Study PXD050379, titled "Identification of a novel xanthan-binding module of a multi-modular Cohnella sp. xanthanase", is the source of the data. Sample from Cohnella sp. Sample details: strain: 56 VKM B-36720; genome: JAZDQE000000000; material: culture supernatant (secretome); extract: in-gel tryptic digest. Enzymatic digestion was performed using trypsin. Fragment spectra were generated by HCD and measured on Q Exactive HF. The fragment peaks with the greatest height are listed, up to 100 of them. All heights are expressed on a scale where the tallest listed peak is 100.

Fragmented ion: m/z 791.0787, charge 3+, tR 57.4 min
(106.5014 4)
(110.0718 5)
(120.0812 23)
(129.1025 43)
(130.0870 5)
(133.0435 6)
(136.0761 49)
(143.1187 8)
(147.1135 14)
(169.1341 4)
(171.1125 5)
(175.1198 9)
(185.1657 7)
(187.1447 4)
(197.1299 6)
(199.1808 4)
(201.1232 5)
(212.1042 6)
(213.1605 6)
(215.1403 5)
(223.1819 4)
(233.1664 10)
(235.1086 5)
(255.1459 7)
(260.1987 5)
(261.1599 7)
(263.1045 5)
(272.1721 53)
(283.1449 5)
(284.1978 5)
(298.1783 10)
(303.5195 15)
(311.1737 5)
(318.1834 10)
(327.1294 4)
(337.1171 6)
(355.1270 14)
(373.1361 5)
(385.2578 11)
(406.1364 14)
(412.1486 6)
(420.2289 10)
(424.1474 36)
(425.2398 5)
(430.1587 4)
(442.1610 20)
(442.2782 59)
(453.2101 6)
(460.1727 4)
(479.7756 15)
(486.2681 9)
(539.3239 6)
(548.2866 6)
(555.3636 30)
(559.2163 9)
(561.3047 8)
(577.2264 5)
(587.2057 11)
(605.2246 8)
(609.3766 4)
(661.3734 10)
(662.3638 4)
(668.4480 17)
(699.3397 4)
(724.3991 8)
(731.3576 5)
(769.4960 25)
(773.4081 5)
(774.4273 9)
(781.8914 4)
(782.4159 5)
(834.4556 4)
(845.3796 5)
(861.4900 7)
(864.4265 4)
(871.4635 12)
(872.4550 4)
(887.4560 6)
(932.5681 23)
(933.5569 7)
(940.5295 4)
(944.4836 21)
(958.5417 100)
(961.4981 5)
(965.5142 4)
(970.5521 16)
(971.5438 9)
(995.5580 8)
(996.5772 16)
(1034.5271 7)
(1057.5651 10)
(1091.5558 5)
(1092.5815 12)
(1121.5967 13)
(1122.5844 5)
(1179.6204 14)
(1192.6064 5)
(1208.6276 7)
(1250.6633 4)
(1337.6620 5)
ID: GLKPNVDFYSASC(cam)YTLLGIPR
Estimated confidence: 99%
Runners-up: none in contention
PTMs: carbamidomethylation on C13
Chemical formula: C108H167N27O31S
Calculated mass: 2370.2042 Da
Precursor error: +4.2 ppm
Intensity explained: 36%
Bond coverage: 16 of 20
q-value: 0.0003
Peak labels: 120.0812 is immonium F; 133.0435 is immonium C(cam); 136.0761 is immonium Y; 143.1187 is a2; 171.1125 is b2; 175.1198 is y1; 255.1459 is y2-NH3; 272.1721 is y2; 284.1978 is int. LLG; 311.1737 is int. PNV; 385.2578 is y3; 442.2782 is y4; 555.3636 is y5; 609.3766 is b6; 668.4480 is y6; 724.3991 is b7; 769.4960 is y7; 871.4635 is b8; 932.5681 is y8; 1034.5271 is b9; 1092.5815 is y9; 1179.6204 is y10; 1192.6064 is b11; 1250.6633 is y11